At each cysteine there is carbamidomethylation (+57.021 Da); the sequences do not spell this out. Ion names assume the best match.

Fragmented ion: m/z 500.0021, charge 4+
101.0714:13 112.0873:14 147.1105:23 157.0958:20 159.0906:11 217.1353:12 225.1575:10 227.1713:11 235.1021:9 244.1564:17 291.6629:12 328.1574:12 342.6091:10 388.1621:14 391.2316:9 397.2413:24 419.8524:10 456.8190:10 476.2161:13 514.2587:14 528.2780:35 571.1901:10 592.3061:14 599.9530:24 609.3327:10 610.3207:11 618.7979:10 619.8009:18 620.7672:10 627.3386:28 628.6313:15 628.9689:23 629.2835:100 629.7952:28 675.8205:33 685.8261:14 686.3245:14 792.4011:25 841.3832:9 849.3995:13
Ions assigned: y1 +K 147.1105; y10++ 629.2835; y11++ +L 685.8261; y14++ +NNV 849.3995; b5 528.2780; b6 +V 627.3386; y10-NH3++ 620.7672; b6-H2O 609.3327; b6-NH3 610.3207; internal VNN 328.1574; internal MQQ 388.1621; imm. Q 101.0714; y11++ isotope 686.3245
Top candidate: ISVNNVLPVFDNLMQQK with a potassium ion in place of a proton (+37.956 Da) (unlocalised)
Estimated probability: 0.40
Observed mass: 1995.979 Da

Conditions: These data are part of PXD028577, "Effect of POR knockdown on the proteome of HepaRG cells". The biological material was derived from Homo sapiens. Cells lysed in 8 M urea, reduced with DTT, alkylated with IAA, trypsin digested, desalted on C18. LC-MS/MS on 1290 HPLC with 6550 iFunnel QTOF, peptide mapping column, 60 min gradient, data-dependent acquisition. Recorded for this sample: strain: HepaRG; material: differentiated HepaRG cells; genotype: vector control. The digestion used trypsin. Acquired on 6550 iFunnel Q-TOF LC/MS.